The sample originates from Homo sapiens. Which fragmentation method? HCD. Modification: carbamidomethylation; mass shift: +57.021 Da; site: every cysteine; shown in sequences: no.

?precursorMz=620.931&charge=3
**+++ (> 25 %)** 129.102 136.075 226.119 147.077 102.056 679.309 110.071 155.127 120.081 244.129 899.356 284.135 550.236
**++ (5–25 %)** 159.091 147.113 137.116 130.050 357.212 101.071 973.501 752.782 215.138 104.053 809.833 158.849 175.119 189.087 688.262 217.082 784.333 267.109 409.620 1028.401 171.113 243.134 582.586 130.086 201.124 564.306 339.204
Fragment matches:
- 147.077: y1 +Q
- 284.135: y2 +H
- 550.236: y4 +HE
- 784.333: y6 +AY
- 899.356: y7 +D
- 1028.401: y8 +E
- 688.262: y11 2+ +SEM
- 752.782: y12 2+ +E
- 582.586: y14 3+ +KL
- 244.129: b2 +DK
- 357.212: b3 +L
- 130.050: y1-NH3
- 267.109: y2-NH3
- 226.119: b2-H2O
- 339.204: b3-H2O
- 189.087: ES-CO internal
- 215.138: LE-CO internal
- 217.082: ES internal
- 243.134: LE internal
- 101.071: imm(Q)
- 102.056: imm(E)
- 104.053: imm(M)
- 110.071: imm(H)
- 136.075: imm(Y)
Sequence: DKLESEMEDAYHEHQ - 0.99
Modifications: none
Calculated mass: 1859.7632 Da
Intensity explained: 61%
Cleavages seen: 10 of 14
Protein: Splicing factor, proline- and glutamine-rich (SFPQ, P23246)
Location: 517-531
Organism: Homo sapiens
Stretches of unproven order: S5-M7, A10-Y11, H12-E13